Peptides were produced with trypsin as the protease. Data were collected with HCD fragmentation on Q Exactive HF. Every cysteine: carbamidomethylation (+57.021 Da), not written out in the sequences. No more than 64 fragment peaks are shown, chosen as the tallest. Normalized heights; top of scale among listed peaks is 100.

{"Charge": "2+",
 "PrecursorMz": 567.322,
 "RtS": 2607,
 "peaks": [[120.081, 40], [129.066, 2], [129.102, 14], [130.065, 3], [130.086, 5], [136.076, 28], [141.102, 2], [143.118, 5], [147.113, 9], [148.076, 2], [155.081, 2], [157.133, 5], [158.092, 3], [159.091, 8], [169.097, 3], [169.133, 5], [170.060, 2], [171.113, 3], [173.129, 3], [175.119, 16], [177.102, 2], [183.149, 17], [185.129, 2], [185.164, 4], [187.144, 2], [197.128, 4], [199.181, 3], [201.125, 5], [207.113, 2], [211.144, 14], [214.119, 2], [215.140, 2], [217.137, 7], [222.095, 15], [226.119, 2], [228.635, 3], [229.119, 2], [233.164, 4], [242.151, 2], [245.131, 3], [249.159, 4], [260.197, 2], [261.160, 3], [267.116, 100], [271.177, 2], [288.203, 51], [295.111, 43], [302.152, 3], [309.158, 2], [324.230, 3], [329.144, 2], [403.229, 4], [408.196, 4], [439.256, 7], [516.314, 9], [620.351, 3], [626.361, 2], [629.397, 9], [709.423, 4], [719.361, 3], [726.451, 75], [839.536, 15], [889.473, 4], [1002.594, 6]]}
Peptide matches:
1. MYLPLIDLR - 50%
2. MYLPILDLR - 50%
I/L variants: identical fragment masses.
Observed mass: 1132.629 Da
Peak labels (first sequence): 175.119 y1, 288.203 y2, 403.229 y3, 516.314 y4, 629.397 y5, 726.451 y6, 839.536 y7, 1002.594 y8, 295.111 b2, 408.196 b3, 158.092 y1-NH3, 271.177 y2-NH3, 709.423 y6-NH3, 267.116 a2, 183.149 LP-CO internal, 201.125 ID-CO internal, 211.144 LP internal, 229.119 ID internal, 324.230 LPL internal, 439.256 PLID internal, 136.076 immonium Y